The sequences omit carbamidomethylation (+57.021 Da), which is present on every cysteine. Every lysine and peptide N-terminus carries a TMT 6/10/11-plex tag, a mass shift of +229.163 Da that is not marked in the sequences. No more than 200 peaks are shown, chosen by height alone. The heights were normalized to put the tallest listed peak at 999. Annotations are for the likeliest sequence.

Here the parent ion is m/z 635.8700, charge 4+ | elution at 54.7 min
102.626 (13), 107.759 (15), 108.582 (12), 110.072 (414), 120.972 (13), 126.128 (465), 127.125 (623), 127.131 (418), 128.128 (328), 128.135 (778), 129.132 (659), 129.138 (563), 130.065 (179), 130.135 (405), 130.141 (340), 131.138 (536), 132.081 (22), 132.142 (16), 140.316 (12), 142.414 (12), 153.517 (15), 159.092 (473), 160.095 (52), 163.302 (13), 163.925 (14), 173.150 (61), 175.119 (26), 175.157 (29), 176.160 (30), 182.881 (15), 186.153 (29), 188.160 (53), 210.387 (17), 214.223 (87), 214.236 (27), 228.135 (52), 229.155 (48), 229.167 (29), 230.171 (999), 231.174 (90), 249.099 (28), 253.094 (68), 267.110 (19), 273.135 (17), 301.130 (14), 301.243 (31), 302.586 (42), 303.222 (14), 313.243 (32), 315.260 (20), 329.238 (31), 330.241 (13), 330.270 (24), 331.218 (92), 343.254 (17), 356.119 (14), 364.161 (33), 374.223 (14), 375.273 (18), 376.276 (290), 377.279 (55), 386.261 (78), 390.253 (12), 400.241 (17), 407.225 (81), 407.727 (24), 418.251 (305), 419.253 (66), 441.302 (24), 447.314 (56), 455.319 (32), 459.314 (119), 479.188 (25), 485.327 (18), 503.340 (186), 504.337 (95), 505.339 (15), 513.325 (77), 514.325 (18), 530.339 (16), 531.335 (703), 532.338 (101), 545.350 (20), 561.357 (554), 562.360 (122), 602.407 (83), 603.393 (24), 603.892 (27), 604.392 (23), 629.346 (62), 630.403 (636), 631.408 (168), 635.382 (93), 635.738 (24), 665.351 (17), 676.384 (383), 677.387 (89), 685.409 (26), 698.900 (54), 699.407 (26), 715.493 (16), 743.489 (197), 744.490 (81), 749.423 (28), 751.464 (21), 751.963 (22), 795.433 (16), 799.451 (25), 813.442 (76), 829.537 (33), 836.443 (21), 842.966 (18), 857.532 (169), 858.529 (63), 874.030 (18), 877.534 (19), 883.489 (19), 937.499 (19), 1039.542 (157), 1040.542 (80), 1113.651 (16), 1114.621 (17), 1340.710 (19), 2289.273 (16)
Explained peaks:
110.072: immonium H
126.128: reporter
127.125: reporter
127.131: reporter
128.128: reporter
128.135: reporter
129.132: reporter
129.138: reporter
130.135: reporter
130.141: reporter
131.138: reporter
132.142: reporter iso1
159.092: immonium W
160.095: immonium W iso1
228.135: int(LN)
230.171: intact tag
231.174: intact tag iso1
249.099: int(EH-H2O)
253.094: int(HD)
267.110: int(EH)
273.135: int(NW-CO)
301.130: int(NW)
303.222: a1
331.218: b1
364.161: int(PEH)
376.276: y1
377.279: y1 iso1
390.253: a2
400.241: b2-H2O
407.225: y6^2
407.727: y6^2 iso1
418.251: b2
419.253: b2 iso1
441.302: int(TK-H2O)
447.314: y2
455.319: int(KP)
459.314: int(TK)
479.188: int(PEHD)
503.340: a3
513.325: b3-H2O
514.325: b3-H2O iso1
531.335: b3
532.338: b3 iso1
561.357: y4
562.360: y4 iso1
602.407: a4
630.403: b4
631.408: b4 iso1
676.384: y5
677.387: y5 iso1
685.409: int(TKPE)
698.900: y9^2
699.407: y9^2 iso1
715.493: a5
743.489: b5
744.490: b5 iso1
749.423: y10^2
751.464: b9^2
751.963: b9^2 iso1
795.433: y6-H2O
813.442: y6
829.537: a6
857.532: b6
858.529: b6 iso1
1039.542: y8
1040.542: y8 iso1
Ranking:
1) TSLVLNWTKPEHDGGAK, probability 0.99
Mods: only the fixed ones
Chemical formula: C106[13C]12H189N26[15N]3O32
Explained intensity: 88%
Cleavages seen: 14 of 16
Taxon: Mus musculus
Observed mass: 2539.451 Da
Order taken from the database: P10-E11

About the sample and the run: Sample from Mus musculus. Sample details: material: skeletal muscle. Enzyme used for proteolysis: trypsin. For these measurements the instrument was Q Exactive HF.